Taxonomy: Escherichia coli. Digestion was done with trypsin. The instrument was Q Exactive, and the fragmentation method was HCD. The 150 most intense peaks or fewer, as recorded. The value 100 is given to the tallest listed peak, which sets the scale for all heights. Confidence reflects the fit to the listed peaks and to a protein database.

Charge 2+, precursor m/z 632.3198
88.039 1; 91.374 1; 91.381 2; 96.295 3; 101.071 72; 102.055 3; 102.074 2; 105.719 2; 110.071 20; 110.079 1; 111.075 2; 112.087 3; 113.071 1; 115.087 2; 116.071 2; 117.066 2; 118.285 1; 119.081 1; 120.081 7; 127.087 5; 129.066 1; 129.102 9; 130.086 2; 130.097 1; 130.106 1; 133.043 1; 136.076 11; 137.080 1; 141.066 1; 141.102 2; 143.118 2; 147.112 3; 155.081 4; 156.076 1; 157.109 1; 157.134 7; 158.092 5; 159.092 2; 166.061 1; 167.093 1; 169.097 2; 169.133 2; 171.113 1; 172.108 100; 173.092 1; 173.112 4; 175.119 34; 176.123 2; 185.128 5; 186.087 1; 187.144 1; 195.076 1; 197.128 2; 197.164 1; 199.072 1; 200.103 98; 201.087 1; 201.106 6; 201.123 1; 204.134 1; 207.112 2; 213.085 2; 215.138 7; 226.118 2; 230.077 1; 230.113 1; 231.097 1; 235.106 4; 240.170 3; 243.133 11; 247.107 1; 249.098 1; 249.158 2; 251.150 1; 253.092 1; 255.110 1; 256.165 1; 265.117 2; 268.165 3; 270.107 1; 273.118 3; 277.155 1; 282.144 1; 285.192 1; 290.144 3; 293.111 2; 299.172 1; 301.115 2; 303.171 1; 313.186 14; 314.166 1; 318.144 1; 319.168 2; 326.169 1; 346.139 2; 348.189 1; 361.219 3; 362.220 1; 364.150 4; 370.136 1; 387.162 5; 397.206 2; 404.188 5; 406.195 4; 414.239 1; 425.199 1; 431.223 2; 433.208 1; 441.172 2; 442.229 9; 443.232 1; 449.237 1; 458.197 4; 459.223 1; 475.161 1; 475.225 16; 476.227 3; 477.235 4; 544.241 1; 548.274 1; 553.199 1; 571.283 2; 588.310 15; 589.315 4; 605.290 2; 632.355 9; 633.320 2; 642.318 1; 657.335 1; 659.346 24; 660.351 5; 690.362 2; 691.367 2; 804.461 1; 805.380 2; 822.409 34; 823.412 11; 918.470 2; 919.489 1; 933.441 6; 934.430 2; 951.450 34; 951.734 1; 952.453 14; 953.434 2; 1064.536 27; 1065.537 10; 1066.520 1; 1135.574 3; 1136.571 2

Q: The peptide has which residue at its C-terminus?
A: Arginine, i.e. R.

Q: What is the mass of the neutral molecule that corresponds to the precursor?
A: By the relation M = (m/z − 1.00728) × 2, M is 1262.625 Da.

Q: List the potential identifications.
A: (cam)-AAIEYAIANDR
Estimated probability: 90%

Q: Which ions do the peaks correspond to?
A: 88.039 = D immonium; 101.071 = a1+; 102.055 = E immonium; 102.074 = a1+ iso1; 112.087 = R-NH3 immonium; 129.066 = b1+; 136.076 = Y immonium; 137.080 = Y immonium iso1; 157.109 = y1-H2O+; 157.134 = int(AI-CO); 158.092 = y1-NH3+; 172.108 = a2+; 173.112 = a2+ iso1; 175.119 = y1+; 176.123 = y1+ iso1; 185.128 = int(AI); 186.087 = int(AN); 200.103 = b2+; 201.106 = b2+ iso1; 207.112 = int(YA-CO); 215.138 = int(IE-CO); 230.077 = int(ND); 235.106 = int(YA); 243.133 = int(IE); 256.165 = int(AIA); 265.117 = int(EY-CO); 273.118 = y2-NH3+; 285.192 = a3+; 290.144 = y2+; 293.111 = int(EY); 299.172 = int(IAN); 301.115 = int(AND); 313.186 = b3+; 346.139 = int(EYA-H2O); 348.189 = int(YAI); 364.150 = int(EYA); 387.162 = y3-NH3+; 404.188 = y3+; 406.195 = int(IEY); 442.229 = b4+; 443.232 = b4+ iso1; 458.197 = y4-NH3+; 475.225 = y4+; 476.227 = y4+ iso1; 477.235 = int(AIEY); 571.283 = y5-NH3+; 588.310 = y5+; 589.315 = y5+ iso1; 605.290 = b5+; 642.318 = y6-NH3+; 659.346 = y6+; 660.351 = y6+ iso1; 805.380 = y7-NH3+; 822.409 = y7+; 823.412 = y7+ iso1; 933.441 = y8-H2O+; 934.430 = y8-NH3+; 951.450 = y8+; 952.453 = y8+ iso1; 1064.536 = y9+; 1065.537 = y9+ iso1; 1135.574 = y10+; 1136.571 = y10+ iso1